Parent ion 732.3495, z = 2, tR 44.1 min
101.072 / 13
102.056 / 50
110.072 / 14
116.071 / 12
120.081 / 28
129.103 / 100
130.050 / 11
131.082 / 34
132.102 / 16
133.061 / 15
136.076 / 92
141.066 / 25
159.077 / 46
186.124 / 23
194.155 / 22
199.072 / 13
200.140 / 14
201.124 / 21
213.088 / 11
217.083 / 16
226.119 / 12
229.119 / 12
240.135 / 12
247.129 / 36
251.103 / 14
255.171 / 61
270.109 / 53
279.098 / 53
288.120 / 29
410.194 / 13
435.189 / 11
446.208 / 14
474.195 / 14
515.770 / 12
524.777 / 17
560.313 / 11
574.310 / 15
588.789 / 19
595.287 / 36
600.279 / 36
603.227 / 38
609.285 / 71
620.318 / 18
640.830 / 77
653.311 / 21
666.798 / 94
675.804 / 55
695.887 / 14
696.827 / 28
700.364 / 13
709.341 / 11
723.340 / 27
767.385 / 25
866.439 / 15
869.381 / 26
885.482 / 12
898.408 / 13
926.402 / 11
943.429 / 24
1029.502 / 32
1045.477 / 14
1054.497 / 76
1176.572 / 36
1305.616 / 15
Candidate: ASEFYRDGKYDL
Match confidence: confident, 99%
PTMs: none | Elemental formula: C66H94N16O22 | Monoisotopic mass: 1462.6729 Da | Precursor mass error: +7.9 ppm | Matched intensity: 60% | Cleavages seen: 10 of 11 | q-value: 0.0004 | Protein match: Gamma-enolase (Eno2, P17183) | Residues: 248-259 | Taxon: Mus musculus
Peak annotations:
101.072 / 13 = none
102.056 / 50 = immonium E
110.072 / 14 = none
116.071 / 12 = none
120.081 / 28 = immonium F
129.103 / 100 = none
130.050 / 11 = none
131.082 / 34 = a2
132.102 / 16 = y1
133.061 / 15 = none
136.076 / 92 = immonium Y
141.066 / 25 = b2-H2O
159.077 / 46 = b2
186.124 / 23 = internal GK
194.155 / 22 = none
199.072 / 13 = internal SE-H2O
200.140 / 14 = none
201.124 / 21 = none
213.088 / 11 = none
217.083 / 16 = internal SE
226.119 / 12 = none
229.119 / 12 = y2-H2O
240.135 / 12 = none
247.129 / 36 = y2
251.103 / 14 = internal YD-CO
255.171 / 61 = none
270.109 / 53 = b3-H2O
279.098 / 53 = internal YD
288.120 / 29 = b3
410.194 / 13 = y3
435.189 / 11 = b4
446.208 / 14 = none
474.195 / 14 = none
515.770 / 12 = none
524.777 / 17 = none
560.313 / 11 = none
574.310 / 15 = none
588.789 / 19 = y9++
595.287 / 36 = none
600.279 / 36 = b10-H2O++
603.227 / 38 = none
609.285 / 71 = b10++
620.318 / 18 = none
640.830 / 77 = none
653.311 / 21 = y10++
666.798 / 94 = b11++
675.804 / 55 = none
695.887 / 14 = none
696.827 / 28 = y11++
700.364 / 13 = none
709.341 / 11 = none
723.340 / 27 = parent-H2O++
767.385 / 25 = none
866.439 / 15 = y7
869.381 / 26 = b7
885.482 / 12 = none
898.408 / 13 = a8
926.402 / 11 = b8
943.429 / 24 = none
1029.502 / 32 = y8
1045.477 / 14 = none
1054.497 / 76 = b9
1176.572 / 36 = y9
1305.616 / 15 = y10

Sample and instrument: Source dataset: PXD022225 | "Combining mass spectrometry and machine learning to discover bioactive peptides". The sample material stems from Mus musculus. Peptidome map of seven metabolically active mouse tissues (liver, muscle, ileum, brain, pancreas, epididymal and subcutaneous fat) from four diabetes-research mouse groups: leptin receptor-deficient db/db versus db/+ on C57BL/KS, and C57BL/6J on low-fat versus high-fat diet, with 12 animals per group. The data were used to train a machine learning model that ranks candidate bioactive peptides, some of which were then tested for function. The samples were not digested with a protease. Fragmentation = HCD.